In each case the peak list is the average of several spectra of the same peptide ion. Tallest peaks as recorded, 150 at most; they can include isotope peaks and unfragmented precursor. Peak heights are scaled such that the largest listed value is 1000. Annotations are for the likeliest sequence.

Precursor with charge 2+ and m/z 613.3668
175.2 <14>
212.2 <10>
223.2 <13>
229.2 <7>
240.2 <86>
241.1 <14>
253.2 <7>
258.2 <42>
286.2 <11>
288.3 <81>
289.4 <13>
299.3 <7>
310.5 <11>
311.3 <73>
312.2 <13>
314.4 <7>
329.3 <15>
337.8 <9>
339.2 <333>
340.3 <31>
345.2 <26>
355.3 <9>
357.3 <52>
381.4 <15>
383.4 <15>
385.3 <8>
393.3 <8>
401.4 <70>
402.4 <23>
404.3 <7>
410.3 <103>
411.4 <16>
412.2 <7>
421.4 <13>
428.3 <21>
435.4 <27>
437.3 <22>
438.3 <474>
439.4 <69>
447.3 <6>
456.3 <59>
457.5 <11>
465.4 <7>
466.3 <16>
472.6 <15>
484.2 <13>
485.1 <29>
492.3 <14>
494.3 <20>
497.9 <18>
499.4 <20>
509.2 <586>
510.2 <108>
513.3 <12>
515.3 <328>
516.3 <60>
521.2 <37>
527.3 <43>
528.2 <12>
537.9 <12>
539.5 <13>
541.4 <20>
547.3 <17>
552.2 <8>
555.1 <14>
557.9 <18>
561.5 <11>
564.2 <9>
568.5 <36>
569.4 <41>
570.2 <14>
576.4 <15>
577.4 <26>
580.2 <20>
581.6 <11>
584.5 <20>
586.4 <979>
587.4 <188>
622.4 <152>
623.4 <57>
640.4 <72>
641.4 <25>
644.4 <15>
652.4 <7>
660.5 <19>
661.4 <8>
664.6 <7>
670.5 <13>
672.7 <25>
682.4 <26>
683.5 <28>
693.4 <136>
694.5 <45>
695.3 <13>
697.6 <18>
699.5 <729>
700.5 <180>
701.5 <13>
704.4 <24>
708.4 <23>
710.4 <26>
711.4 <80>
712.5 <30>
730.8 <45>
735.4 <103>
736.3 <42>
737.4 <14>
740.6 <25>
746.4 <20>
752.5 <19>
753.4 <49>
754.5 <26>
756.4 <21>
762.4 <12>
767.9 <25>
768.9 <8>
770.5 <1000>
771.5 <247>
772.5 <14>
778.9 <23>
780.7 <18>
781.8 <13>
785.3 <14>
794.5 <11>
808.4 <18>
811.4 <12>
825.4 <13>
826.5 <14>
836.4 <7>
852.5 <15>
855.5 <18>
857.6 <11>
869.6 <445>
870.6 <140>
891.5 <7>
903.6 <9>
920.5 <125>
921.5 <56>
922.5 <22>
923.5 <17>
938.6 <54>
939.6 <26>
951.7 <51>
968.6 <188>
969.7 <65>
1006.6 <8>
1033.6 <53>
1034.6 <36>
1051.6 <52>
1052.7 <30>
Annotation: y2 +LR at 288.3, y3 +L at 401.4, y4 +N at 515.3, y5 +A at 586.4, y6 +L at 699.5, y7 +A at 770.5, y8 +V at 869.6, y9 +V at 968.6, b2 +EQ at 258.2, b3 +V at 357.3, b4 +V at 456.3, b5 +A at 527.3, b6 +L at 640.4, b7 +A at 711.4, b9 +NL at 938.6, b10 +L at 1051.6, y5-NH3 at 569.4, y9-NH3 at 951.7, b2-H2O at 240.2, b3-H2O at 339.2, b4-H2O at 438.3, b6-H2O at 622.4, b7-H2O at 693.4, b9-H2O at 920.5, b10-H2O at 1033.6, a4 at 428.3, y3 13C at 402.4, b4-H2O 13C at 439.4, y4 13C at 516.3, b5 13C at 528.2, y5 13C at 587.4, b6 13C at 641.4, y6 13C at 700.5, b7 13C at 712.5, y7 13C at 771.5, y8 13C at 870.6, b9 13C at 939.6, y9 13C at 969.7, b10 13C at 1052.7
Match: EQVVALANLLR
Probability: 0.99
Runners-up: none in contention
Modifications: none
Calculated mass: 1224.7190 Da
Matched intensity: 71%
Protein match: Enterobactin synthase component F (entF, P11454)

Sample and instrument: Sample organism: Escherichia coli. Fragmentation was done with CID. The fragment scans are low resolution (about ±0.5 m/z).